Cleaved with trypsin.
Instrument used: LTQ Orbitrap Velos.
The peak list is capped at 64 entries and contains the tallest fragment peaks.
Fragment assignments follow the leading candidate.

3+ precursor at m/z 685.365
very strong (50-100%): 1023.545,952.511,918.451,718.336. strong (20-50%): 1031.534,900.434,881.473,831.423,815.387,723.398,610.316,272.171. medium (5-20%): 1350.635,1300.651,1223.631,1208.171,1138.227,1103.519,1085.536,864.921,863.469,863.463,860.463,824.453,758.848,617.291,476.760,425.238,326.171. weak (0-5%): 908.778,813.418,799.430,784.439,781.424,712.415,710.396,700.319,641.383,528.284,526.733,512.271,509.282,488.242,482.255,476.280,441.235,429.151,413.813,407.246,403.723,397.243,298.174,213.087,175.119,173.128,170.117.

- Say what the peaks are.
  y_1 +R 175.119; y_2 +P 272.171; y_4 +TD 488.242; y_5 +E 617.291; y_6 +T 718.336; y_7 +L 831.423; y_8 +S 918.451; y_9 +L 1031.534; b_2 +N[Deamidated]P 213.087; b_3 +L 326.171; b_4 +V 425.238; b_5 +G 482.255; b_7 +GA 610.316; b_8 +I 723.398; b_9 +T 824.453; b_10 +G 881.473; b_11 +A 952.511; b_12 +A 1023.545; y_6-H2O 700.319; y_7-H2O 813.418; y_8-H2O 900.434; y_10-NH3 1085.536; b_10-H2O 863.463; a_3 298.174; a_4 397.243

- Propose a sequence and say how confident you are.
  N[Deamidated]PLVGGAITGAALSLTETDPR
Probability: 0.95
Also possible: none

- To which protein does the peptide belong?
  Uncharacterized protein (A0A7I4A875), residues 200 to 220 (shared; other genes: 1).